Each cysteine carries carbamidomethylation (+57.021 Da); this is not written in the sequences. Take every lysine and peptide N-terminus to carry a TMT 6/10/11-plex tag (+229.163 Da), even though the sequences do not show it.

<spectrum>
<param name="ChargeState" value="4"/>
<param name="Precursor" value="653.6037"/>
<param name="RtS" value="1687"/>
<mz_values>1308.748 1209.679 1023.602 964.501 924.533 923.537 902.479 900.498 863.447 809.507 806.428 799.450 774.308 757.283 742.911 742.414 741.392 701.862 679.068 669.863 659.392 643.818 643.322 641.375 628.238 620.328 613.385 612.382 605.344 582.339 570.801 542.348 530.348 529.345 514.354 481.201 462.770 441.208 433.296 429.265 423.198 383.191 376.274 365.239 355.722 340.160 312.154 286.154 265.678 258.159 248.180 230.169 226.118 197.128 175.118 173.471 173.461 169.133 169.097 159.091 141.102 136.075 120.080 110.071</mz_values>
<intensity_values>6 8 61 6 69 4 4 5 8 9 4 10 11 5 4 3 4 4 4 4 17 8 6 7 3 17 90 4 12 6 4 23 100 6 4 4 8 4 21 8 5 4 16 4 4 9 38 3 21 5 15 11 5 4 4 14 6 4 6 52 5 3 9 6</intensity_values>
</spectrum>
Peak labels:
376.274  y1 +K
433.296  y2 +G
530.348  y3 +P
265.678  y3(2+)
659.392  y4 +E
806.428  y5 +M(ox)
863.447  y6 +G
964.501  y7 +T
701.862  y12(2+)
429.265  b3 +AGA
542.348  b4 +I
613.385  b5 +A
809.507  b7 +PV
924.533  b8 +D
1023.602  b9 +V
1209.679  b10 +W
1308.748  b11 +V
641.375  y4-H2O
799.450  y6-CH4SO
900.498  y7-CH4SO
643.322  y11-H2O(2+)
643.818  y11-NH3(2+)
669.863  y12-CH4SO(2+)
514.354  a4
141.102  internal AP-CO
169.097  internal AP
169.133  internal PV-CO
197.128  internal PV
226.118  internal PAG
258.159  internal VW-CO
286.154  internal VW
312.154  internal PVD
340.160  internal PAGN
383.191  internal APVD
441.208  internal PAGNT
159.091  immonium W
230.169  intact tag
What it could be:
#1 AGAIAPVDVWVPAGNTGM(ox)EPGK: 0.99
Modifications: oxidation on M18
Formula: C111[13C]8H189N27[15N]2O34S
Error: -0.9 ppm
Intensity explained: 79%
Protein match: 60S acidic ribosomal protein P0 (CTHT_0067070, G0SGP3)
Position in protein: 111-132
Neutral mass: 2610.386 Da
Residues the ladder does not order: A1-A3, P6-V7, P12-N15

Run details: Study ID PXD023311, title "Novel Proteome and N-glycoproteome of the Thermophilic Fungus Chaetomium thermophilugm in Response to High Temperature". Species of origin: Thermochaetoides thermophila. Recorded for this sample: strain: CGMCC 3.17990; material: mycelium; medium: CCM medium; time: 3 days growth; temperature: 30, 50 and 55 °C mixed in one TMT set; fraction: 7. The digesting enzyme was trypsin. The spectra come from Q Exactive Plus, and fragmentation was by HCD.